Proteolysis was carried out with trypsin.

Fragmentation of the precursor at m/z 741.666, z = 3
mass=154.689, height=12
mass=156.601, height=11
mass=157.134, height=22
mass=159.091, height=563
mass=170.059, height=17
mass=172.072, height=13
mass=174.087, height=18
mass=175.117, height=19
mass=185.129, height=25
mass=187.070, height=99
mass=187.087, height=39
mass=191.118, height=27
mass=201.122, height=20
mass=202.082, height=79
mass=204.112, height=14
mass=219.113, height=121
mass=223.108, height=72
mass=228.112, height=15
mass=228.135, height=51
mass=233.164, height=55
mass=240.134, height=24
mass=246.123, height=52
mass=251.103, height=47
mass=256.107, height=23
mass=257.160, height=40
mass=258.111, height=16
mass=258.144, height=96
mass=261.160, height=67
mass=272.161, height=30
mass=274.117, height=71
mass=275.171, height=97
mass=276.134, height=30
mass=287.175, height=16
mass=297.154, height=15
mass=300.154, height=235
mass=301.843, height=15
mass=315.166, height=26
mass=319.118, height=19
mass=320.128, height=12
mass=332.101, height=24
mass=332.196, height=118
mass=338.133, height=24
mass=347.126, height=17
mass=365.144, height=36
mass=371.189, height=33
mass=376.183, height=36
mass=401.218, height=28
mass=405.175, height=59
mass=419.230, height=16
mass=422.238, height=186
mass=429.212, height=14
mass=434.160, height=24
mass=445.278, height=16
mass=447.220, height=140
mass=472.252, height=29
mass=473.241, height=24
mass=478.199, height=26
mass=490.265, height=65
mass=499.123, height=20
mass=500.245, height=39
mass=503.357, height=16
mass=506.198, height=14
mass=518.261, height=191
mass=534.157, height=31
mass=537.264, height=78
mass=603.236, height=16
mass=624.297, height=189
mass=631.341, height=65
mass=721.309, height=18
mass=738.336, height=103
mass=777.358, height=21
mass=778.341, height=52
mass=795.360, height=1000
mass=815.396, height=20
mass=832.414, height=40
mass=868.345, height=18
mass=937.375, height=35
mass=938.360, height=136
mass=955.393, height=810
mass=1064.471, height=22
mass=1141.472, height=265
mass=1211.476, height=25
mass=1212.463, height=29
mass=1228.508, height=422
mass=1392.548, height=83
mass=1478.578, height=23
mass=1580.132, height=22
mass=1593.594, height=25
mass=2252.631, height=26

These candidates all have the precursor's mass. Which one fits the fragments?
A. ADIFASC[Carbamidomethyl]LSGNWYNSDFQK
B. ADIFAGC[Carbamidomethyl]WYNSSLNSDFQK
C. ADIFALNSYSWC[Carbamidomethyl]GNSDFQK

C = ADIFALNSYSWC[Carbamidomethyl]GNSDFQK. b and y ions matched in the spectrum: 9 for A, 9 for B and 17 for C.

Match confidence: 0.99
Ion assignments: 157.134 -> internal AL-CO, 159.091 -> W immonium, 172.072 -> internal GN, 174.087 -> internal NS-CO, 185.129 -> internal AL, 187.070 -> b2, 191.118 -> internal FA-CO, 202.082 -> internal NS, 219.113 -> internal FA, 223.108 -> internal SY-CO, 228.135 -> internal LN, 233.164 -> internal IF-CO, 246.123 -> internal SW-CO, 251.103 -> internal SY, 256.107 -> internal SW-H2O, 257.160 -> y2-H2O, 258.144 -> y2-NH3, 261.160 -> internal IF, 272.161 -> a3, 274.117 -> internal SW, 275.171 -> y2, 276.134 -> internal FQ, 297.154 -> internal LNS-H2O, 300.154 -> b3, 315.166 -> internal LNS, 332.101 -> internal C[Carbamidomethyl]GN, 332.196 -> internal IFA, 338.133 -> internal SYS, 365.144 -> internal NSY, 376.183 -> internal DIF, 419.230 -> a4, 422.238 -> y3, 429.212 -> b4-H2O, 445.278 -> internal IFAL, 447.220 -> b4, 478.199 -> y8++, 490.265 -> a5, 500.245 -> b5-H2O, 518.261 -> b5, 537.264 -> y4, 624.297 -> y5, 631.341 -> b6, 721.309 -> y6-NH3, 738.336 -> y6, 777.358 -> y7-H2O, 778.341 -> y7-NH3, 795.360 -> y7, 815.396 -> b8-NH3, 832.414 -> b8, 937.375 -> y8-H2O, 938.360 -> y8-NH3, 955.393 -> y8, 1141.472 -> y9, 1211.476 -> y10-NH3, 1228.508 -> y10, 1478.578 -> y12